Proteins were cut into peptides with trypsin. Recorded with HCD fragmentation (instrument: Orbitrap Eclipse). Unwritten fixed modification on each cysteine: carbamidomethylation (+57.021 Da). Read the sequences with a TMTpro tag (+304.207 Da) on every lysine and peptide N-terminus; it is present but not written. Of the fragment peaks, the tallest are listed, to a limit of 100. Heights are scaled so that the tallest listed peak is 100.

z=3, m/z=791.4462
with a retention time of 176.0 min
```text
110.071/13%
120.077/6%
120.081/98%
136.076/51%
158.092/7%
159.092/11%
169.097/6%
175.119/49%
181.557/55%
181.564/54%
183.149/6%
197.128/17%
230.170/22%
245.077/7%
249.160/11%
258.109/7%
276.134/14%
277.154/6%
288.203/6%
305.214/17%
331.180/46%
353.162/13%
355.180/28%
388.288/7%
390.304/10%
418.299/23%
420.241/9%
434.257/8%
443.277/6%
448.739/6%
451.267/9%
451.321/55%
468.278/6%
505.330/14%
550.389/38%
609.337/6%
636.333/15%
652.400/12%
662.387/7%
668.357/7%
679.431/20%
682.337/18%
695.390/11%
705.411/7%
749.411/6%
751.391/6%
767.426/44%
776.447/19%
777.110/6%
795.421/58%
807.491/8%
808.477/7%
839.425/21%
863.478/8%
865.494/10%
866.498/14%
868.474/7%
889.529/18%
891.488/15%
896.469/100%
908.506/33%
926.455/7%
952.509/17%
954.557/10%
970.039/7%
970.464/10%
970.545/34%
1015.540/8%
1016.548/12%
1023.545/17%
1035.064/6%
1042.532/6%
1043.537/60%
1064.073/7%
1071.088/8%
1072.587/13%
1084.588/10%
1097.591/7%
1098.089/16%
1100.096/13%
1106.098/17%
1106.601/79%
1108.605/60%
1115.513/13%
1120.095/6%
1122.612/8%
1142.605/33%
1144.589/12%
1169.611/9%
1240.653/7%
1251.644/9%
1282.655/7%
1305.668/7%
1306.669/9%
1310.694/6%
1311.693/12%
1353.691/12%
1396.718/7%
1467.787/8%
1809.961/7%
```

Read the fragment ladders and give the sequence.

Since the precursor at m/z 791.4462 has charge 3+, its neutral mass is 2371.317 Da.

y ladder as read from the C-terminus, with water plus a proton (19.018) as the base:
y1 451.321: +432.303 = K(+304.21)
y2 550.389: +99.068 = V
y3 679.431: +129.042 = E
y4 807.491: +128.060 = Q
y5 954.557: +147.066 = F
Subtracting the last y ion from MH+: 1417.77 = residues not identified by this step

Beginning at a proton (1.007), read the b ions from the N-terminus:
b1 418.299: +417.292 = L/I with the terminal +304.21
b2 505.330: +87.031 = S
b3 652.400: +147.070 = F
b4 767.426: +115.026 = D
b5 896.469: +129.043 = E
b6 1043.537: +147.068 = F
b7 1142.605: +99.068 = V
b8 1305.668: +163.063 = Y

Given the precursor mass, the b ion at 1305.668 and the y ion at 954.557 break bonds that are 113.11 apart: L/I

For the matched peptide, ISFDEFVYIFQEVK, the calculated mass is 2371.296 Da. The mass differences alone cannot distinguish L from I.

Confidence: 0.90
Peak annotations: 896.47 is b5, 120.08 is F immonium, 1043.54 is b6, 451.32 is y1, 136.08 is Y immonium, 767.43 is b4, 550.39 is y2, 1142.61 is b7, 418.30 is b1, 679.43 is y3, 305.21 is tag ion, 505.33 is b2, 652.40 is b3, 390.30 is a1, 954.56 is y5, 1306.67 is b8 iso1, 807.49 is y4, 1015.54 is a6, 868.47 is a5, 1305.67 is b8, 749.41 is b4-H2O